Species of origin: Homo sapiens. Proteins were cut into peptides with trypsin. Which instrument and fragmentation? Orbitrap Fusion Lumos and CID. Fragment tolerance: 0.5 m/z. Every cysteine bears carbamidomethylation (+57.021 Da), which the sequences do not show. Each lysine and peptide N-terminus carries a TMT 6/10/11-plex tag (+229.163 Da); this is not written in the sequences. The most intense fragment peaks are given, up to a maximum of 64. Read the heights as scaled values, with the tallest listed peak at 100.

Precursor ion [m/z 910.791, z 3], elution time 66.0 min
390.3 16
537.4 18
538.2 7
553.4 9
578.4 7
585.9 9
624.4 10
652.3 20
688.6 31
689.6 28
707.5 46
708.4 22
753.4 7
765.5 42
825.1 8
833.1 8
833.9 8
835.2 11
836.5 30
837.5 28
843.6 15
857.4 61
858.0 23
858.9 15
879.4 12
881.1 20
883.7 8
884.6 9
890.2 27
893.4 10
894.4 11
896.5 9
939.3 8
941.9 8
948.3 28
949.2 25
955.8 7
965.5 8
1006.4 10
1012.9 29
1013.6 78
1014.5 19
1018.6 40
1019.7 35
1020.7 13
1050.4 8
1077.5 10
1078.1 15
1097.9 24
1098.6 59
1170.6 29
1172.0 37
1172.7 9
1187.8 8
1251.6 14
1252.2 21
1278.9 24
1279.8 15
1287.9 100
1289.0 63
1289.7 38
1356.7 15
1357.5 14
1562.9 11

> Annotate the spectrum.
{"578.4": "y3 +TTK", "707.5": "y4 +E", "1018.6": "y7 +PVD", "688.6": "y8^2 +K", "753.4": "y9^2 +E", "833.1": "y10^2 +C", "883.7": "y11^2 +T", "948.3": "y12^2 +E", "1097.9": "y15^2 +PSD", "390.3": "b1 +C", "537.4": "b2 +F", "836.5": "b5 +PSD", "965.5": "b6 +E", "1012.9": "b13^2", "1077.5": "b14^2 +E", "896.5": "b11-H2O^2", "538.2": "b2 isotope", "708.4": "y4 isotope"}

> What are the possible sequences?
CFPSDETCEKPVDETTK, probability 99%

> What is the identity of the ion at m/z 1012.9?
m/z 1012.9 represents b13^2, namely the first 13 residues (CFPSDETCEKPVD), charge 2+.

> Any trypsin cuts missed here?
Missed cleavages: none.

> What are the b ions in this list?
b1, b2, b5, b6, b13 and b14.